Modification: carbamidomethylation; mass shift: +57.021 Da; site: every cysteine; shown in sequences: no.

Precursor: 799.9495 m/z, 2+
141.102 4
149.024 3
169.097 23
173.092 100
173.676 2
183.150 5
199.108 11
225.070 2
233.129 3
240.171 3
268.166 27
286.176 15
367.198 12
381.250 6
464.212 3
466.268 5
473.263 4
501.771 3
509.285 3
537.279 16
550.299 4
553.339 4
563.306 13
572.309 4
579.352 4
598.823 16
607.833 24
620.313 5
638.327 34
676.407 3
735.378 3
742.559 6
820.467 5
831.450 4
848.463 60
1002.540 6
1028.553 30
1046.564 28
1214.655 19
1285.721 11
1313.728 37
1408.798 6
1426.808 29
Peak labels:
173.092	y2 +PG
286.176	y3 +L
553.339	y6 +PAV
537.279	b5
638.327	b6 +T
735.378	b7 +P
848.463	b8 +L
473.263	b9++ +P
1046.564	b10 +T
572.309	b11++ +P
1214.655	b12 +A
607.833	b12++
1313.728	b13 +V
1426.808	b14 +L
268.166	y3-H2O
620.313	b6-H2O
1028.553	b10-H2O
563.306	b11-H2O++
598.823	b12-H2O++
1408.798	b14-H2O
509.285	a5
820.467	a8
1285.721	a13
141.102	int. PA-CO
169.097	int. PA
199.108	int. TP
367.198	int. PTPA
381.250	int. PAVL
466.268	int. PTPAV
579.352	int. PTPAVL
ID: LSQHATPLPTPAVLPG
How sure: 0.99
Mods: none | Precursor error: +1.0 ppm | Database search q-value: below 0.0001 | Protein: Target of Myb1 membrane trafficking protein (Tom1, O88746) | Position in protein: 191-206 | Taxon: Mus musculus | Observed mass: 1597.884 Da

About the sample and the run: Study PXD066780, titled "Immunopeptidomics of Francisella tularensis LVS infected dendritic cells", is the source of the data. Data were acquired on peptides that had not been treated with a protease. The peptides were measured on Q Exactive.